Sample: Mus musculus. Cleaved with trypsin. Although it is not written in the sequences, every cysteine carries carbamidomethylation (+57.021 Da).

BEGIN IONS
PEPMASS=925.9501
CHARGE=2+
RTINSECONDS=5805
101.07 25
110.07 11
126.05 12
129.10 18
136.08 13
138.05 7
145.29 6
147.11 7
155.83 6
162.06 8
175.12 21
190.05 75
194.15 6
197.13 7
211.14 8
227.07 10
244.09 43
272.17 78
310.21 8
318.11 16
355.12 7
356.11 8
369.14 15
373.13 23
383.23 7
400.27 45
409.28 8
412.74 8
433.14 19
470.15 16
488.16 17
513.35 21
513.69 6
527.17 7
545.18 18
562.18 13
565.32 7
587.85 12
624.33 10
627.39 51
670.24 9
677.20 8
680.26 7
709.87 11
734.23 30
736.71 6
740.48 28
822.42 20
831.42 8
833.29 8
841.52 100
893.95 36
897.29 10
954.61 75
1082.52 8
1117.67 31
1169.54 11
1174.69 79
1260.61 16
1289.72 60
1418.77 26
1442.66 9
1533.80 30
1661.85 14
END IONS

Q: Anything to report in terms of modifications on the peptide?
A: Yes, report acetylation on the N-terminus and oxidation on M1.

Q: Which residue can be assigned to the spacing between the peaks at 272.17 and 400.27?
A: The spacing of 128.10 matches lysine (K), whose residue mass is 128.09.

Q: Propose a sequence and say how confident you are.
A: [Acetyl]-M[Oxidation]QDEDGYITLNIKPR
Match confidence: near certain

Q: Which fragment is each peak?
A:
- y7, 841.52
- y10, 1174.69
- y2, 272.17
- b1, 190.05
- y8, 954.61
- y11, 1289.72
- y5, 627.39
- y3, 400.27
- int QD, 244.09
- parent-CH4SO²⁺, 893.95
- y9, 1117.67
- y13, 1533.80
- b6, 734.23
- y6, 740.48
- y12, 1418.77
- imm Q, 101.07
- int QDE, 373.13
- y4, 513.35
- y1, 175.12
- y14-H2O²⁺, 822.42
- b3, 433.14
- int QDED, 488.16
- b2, 318.11
- b3-CH4SO, 369.14
- y14, 1661.85
- b4, 562.18
- imm Y, 136.08
- y10²⁺, 587.85
- b7, 897.29
- a1, 162.06
- y14²⁺, 831.42
- b7-CH4SO, 833.29
- b5, 677.20
- int QDE-H2O, 355.12

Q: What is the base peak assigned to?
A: The ion y7 gives the peak at m/z 841.52; it corresponds to the last 7 residues (TLNIKPR), charge 1+.

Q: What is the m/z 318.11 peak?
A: The ion b2 gives the peak at m/z 318.11; it corresponds to the first 2 residues (MQ), charge 1+.